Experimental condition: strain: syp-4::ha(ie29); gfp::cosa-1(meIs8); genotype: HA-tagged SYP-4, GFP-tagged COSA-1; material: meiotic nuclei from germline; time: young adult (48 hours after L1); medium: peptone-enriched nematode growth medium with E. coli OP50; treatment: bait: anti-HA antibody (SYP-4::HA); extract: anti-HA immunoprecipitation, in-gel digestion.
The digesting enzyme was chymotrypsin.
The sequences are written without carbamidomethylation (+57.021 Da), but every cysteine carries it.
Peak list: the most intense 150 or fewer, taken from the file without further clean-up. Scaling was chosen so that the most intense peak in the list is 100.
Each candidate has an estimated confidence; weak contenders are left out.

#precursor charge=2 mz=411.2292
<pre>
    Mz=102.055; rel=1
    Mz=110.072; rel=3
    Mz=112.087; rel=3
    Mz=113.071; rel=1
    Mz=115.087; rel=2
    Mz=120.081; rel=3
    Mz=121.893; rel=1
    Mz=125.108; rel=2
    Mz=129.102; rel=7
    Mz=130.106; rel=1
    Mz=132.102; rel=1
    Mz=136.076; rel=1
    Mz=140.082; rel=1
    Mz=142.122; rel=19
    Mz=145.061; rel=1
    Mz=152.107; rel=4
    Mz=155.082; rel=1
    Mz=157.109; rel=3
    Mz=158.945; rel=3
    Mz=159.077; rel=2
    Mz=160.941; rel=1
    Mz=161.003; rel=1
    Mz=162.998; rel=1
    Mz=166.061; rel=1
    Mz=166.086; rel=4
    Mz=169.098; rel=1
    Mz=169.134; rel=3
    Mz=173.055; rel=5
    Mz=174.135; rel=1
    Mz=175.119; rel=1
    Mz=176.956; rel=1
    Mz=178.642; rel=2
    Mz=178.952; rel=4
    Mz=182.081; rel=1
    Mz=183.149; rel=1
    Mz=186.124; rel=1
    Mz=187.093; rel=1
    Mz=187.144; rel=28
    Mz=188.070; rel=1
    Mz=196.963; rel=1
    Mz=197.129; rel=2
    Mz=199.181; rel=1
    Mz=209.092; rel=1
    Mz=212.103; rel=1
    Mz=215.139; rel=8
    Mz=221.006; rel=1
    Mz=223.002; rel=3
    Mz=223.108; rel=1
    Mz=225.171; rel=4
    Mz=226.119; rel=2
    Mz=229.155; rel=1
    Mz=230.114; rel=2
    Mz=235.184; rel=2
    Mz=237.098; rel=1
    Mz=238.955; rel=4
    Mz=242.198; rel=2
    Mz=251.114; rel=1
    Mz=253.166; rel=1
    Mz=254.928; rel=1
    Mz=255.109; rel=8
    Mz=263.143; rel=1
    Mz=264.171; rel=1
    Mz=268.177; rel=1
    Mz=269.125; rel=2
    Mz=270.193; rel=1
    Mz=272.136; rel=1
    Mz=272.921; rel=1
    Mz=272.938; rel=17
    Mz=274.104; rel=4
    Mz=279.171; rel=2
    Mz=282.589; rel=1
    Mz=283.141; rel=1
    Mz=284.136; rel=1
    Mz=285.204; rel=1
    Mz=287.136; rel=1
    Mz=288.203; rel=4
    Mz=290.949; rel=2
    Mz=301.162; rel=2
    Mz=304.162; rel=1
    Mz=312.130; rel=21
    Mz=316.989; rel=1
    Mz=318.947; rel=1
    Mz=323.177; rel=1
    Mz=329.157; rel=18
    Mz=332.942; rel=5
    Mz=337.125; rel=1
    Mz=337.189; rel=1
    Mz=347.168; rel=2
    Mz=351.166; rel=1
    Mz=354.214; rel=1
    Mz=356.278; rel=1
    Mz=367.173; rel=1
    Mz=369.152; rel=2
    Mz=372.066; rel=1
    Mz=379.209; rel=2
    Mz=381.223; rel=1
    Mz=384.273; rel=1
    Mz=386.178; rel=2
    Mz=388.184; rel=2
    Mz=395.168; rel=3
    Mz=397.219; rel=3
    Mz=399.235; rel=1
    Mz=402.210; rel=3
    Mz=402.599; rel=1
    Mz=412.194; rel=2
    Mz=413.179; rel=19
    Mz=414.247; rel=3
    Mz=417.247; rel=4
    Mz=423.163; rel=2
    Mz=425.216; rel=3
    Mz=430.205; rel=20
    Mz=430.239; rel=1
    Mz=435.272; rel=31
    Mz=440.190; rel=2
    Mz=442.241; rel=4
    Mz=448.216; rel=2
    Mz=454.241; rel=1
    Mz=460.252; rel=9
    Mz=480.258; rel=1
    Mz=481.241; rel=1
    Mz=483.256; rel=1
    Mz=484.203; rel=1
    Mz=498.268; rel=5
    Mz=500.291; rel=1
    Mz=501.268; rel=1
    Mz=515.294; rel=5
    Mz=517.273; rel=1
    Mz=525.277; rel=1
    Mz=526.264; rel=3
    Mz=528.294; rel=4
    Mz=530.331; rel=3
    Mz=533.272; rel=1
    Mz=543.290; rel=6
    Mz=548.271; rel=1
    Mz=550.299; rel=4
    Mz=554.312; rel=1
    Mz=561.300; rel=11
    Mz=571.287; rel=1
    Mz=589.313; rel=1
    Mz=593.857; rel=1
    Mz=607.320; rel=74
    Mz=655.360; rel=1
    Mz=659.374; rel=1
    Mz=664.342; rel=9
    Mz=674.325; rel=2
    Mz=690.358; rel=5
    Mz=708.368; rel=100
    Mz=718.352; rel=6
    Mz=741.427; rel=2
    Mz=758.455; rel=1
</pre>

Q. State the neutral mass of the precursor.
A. Multiplying (m/z − 1.00728) by 2 gives a neutral mass of 820.444 Da.

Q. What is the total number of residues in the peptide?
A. 7 amino acid residues.

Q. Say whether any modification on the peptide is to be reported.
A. No.

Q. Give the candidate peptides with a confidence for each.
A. ITGDRIF
Assignment confidence: near certain

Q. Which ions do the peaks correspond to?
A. 166.09 [y_1], 279.17 [y_2], 435.27 [y_3], 550.30 [y_4], 607.32 [y_5], 304.16 [y_5++], 708.37 [y_6], 215.14 [b_2], 543.29 [b_5], 533.27 [y_4-NH3], 589.31 [y_5-H2O], 690.36 [y_6-H2O], 197.13 [b_2-H2O], 525.28 [b_5-H2O], 526.26 [b_5-NH3], 263.14 [b_5-H2O++], 187.14 [a_2], 515.29 [a_5], 145.06 [internal-GD-CO], 159.08 [internal-TG], 173.06 [internal-GD], 242.20 [internal-RI-CO], 270.19 [internal-RI], 272.14 [internal-DR], 274.10 [internal-TGD], 329.16 [internal-GDR], 430.21 [internal-TGDR], 442.24 [internal-GDRI], 112.09 [imm(R-NH3)], 120.08 [imm(F)]

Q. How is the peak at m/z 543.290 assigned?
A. What appears at m/z 543.290 is b_5, namely the first 5 residues (ITGDR), charge 1+.